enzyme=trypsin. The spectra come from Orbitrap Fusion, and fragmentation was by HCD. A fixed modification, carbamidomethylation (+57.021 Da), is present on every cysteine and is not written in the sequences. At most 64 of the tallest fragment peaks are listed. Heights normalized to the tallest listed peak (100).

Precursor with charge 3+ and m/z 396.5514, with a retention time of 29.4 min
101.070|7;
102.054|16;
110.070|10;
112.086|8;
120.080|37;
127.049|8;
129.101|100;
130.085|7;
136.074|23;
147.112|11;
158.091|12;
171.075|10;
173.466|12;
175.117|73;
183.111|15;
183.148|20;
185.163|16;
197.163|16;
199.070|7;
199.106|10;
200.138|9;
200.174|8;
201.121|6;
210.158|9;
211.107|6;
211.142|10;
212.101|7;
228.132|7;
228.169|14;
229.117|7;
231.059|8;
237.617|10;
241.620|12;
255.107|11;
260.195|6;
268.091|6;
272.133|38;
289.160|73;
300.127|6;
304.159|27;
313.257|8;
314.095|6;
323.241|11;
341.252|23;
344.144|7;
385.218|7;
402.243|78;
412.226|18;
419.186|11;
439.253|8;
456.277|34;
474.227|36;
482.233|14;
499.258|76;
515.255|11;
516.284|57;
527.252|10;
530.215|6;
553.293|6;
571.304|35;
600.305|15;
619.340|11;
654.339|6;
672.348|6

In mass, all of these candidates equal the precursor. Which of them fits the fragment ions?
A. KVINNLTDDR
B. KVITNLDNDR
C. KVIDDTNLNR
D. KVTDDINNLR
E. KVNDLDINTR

KVIDDTNLNR (C). Looking at matched b and y ions, we get 3 for A, 3 for B, 9 for C, 5 for D and 2 for E.

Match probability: 99%
Annotated peaks: 112.086 is imm R-NH3, 158.091 is y1-NH3, 175.117 is y1, 200.138 is int NL-CO, 200.174 is a2, 201.121 is int ID-CO, 210.158 is b2-H2O, 211.142 is b2-NH3, 228.132 is int NL, 228.169 is b2, 229.117 is int ID, 231.059 is int DD, 272.133 is y2-NH3, 289.160 is y2, 313.257 is a3, 323.241 is b3-H2O, 341.252 is b3, 344.144 is int IDD, 385.218 is y3-NH3, 402.243 is y3, 439.253 is b4-NH3, 456.277 is b4, 499.258 is y4-NH3, 516.284 is y4, 553.293 is b5-H2O, 571.304 is b5, 600.305 is y5-NH3, 654.339 is b6-H2O, 672.348 is b6